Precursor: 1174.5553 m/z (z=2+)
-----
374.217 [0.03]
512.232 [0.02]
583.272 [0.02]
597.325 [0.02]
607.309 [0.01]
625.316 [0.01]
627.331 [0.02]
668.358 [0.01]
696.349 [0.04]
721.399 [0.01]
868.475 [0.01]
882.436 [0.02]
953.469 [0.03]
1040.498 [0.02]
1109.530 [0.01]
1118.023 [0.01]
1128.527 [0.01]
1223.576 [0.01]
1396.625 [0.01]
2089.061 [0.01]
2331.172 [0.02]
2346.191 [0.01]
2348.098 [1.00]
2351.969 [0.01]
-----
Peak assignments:
- y4, 374.217
- b5, 512.232
- a6, 597.325
- b6-H2O, 607.309
- b6, 625.316
- a7, 668.358
- b7, 696.349
- y7, 721.399
- b8, 882.436
- b9, 953.469
- b10, 1040.498
- b11-H2O, 1109.530
- y21++, 1118.023
- precursor, 2348.098
Ranked matches:
* LPDADLAWASSPC(+57.02)QDFSLAGAR, probability 0.90
Elemental formula: C102H154N28O34S
Theoretical neutral mass: 2347.0903 Da
Bonds covered: 9 of 21
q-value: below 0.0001
Source protein: DNA (cytosine-5-)-methyltransferase (CCNA_03741, A0A0H3CFS9)
Protein positions: 67-88
Precursor neutral mass: 2347.096 Da
Residues the ladder does not order: P2-D5, S11-D15, F16-L18, A19-R22

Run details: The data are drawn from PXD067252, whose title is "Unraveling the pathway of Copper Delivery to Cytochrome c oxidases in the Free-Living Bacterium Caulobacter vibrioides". Biological source: Caulobacter vibrioides NA1000. Proteolytic enzyme: trypsin. Which instrument? timsTOF Pro.